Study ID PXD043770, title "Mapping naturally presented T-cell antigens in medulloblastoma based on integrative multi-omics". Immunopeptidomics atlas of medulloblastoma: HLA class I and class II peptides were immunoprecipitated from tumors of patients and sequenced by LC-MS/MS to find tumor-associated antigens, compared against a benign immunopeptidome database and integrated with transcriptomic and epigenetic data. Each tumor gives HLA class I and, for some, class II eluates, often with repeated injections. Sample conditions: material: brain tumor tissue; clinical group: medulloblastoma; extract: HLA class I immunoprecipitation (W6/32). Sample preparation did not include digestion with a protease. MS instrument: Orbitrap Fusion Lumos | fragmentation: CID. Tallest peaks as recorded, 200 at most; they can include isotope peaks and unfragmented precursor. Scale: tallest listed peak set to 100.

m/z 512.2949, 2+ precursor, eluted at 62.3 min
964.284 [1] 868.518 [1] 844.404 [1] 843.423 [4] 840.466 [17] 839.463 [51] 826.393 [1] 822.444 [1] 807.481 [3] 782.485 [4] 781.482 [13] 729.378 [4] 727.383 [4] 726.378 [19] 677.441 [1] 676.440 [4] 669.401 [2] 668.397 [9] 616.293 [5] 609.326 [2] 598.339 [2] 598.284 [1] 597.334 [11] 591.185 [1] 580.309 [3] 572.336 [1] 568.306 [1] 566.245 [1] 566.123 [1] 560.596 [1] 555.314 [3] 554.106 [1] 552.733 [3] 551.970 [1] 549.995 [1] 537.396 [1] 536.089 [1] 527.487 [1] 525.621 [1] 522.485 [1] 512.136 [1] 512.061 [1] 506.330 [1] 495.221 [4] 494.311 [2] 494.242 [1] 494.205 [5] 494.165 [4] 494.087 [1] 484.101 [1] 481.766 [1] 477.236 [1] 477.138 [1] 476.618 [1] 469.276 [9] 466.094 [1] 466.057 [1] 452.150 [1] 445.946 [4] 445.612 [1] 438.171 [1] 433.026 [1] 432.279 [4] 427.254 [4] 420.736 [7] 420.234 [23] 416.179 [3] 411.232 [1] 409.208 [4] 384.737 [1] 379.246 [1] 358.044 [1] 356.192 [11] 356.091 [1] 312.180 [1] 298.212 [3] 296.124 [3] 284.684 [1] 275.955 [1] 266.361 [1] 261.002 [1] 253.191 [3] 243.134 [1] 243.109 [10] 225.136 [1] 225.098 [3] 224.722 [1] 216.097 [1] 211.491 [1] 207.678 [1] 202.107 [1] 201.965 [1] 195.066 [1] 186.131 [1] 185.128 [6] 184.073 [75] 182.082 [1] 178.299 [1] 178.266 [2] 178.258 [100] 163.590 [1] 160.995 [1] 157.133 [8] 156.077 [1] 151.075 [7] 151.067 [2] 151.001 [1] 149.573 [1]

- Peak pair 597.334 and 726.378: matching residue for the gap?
  A residue mass of 129.043, that of glutamate (E), matches the observed gap of 129.044.

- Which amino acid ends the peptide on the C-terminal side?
  Residue: histidine (H).

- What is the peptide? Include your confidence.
  1) AILEQILSH, probability 99%

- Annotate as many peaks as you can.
  156.077 y1, 243.109 y2, 356.192 y3, 469.276 y4, 597.334 y5, 726.378 y6, 839.463 y7, 420.234 y7++, 185.128 b2, 298.212 b3, 427.254 b4, 555.314 b5, 668.397 b6, 781.482 b7, 868.518 b8, 225.098 y2-H2O, 580.309 y5-NH3, 411.232 y7-H2O++, 157.133 a2, 243.134 int(LE), 186.131 b2 isotope, 420.736 y7++ isotope, 598.339 y5 isotope, 669.401 b6 isotope, 727.383 y6 isotope, 782.485 b7 isotope, 840.466 y7 isotope
Probably co-isolated: NSDVSLLNY (2+), giving 182.082 y1, 296.124 y2, 409.208 y3, 416.179 b4, 609.326 y5, 616.293 b6, 729.378 b7, 843.423 b8